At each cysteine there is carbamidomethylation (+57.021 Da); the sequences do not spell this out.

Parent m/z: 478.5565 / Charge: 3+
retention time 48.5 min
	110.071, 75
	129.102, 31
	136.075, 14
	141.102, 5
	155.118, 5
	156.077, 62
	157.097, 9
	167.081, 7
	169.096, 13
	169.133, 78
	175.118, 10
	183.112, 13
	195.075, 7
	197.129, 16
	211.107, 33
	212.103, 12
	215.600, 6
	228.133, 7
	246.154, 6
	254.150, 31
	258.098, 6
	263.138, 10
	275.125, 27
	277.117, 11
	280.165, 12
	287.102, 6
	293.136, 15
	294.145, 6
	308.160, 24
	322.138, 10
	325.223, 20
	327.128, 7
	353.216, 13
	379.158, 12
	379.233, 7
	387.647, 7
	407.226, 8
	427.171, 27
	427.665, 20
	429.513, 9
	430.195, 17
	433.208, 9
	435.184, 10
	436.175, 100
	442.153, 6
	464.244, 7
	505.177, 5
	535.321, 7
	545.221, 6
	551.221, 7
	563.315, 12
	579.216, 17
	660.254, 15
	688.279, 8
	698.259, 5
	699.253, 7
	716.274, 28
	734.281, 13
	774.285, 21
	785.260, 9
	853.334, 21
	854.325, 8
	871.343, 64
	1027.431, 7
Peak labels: Imm-H 110.07 | internal VG-CO 129.10 | y1+ 156.08 | internal VG 157.10 | internal N[Ammonia-loss]P-CO 167.08 | internal PV-CO 169.13 | a2+ 183.11 | internal N[Ammonia-loss]P 195.08 | internal PV 197.13 | b2+ 211.11 | internal PN 212.10 | y3++ 215.60 | internal PVG 254.15 | y2-H2O+ 275.13 | a3+ 280.17 | y2+ 293.14 | internal N[Ammonia-loss]PV 294.15 | b3+ 308.16 | internal PND 327.13 | internal PVGV 353.22 | a4+ 379.23 | y6++ 387.65 | b4+ 407.23 | y7-H2O++ 427.17 | y7-NH3++ 427.67 | y3+ 430.20 | y7++ 436.18 | internal PNDD 442.15 | b5+ 464.24 | internal DDHH 505.18 | a6+ 535.32 | y4+ 545.22 | b6+ 563.32 | internal PNDDH 579.22 | y5+ 660.25 | internal PNDDHH 716.27 | y6+ 774.29 | y7-H2O+ 853.33 | y7-NH3+ 854.33 | y7+ 871.34 | y9+ 1027.43
Candidate: LN[Ammonia-loss]PVGVPNDDHHH 0.65
Measured neutral mass: 1432.648 Da

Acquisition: The sample material stems from Saccharomyces cerevisiae. Experimental condition: material: mitochondria. Proteins were subjected to digestion with trypsin. Mass spectrometer used: Orbitrap Exploris 480.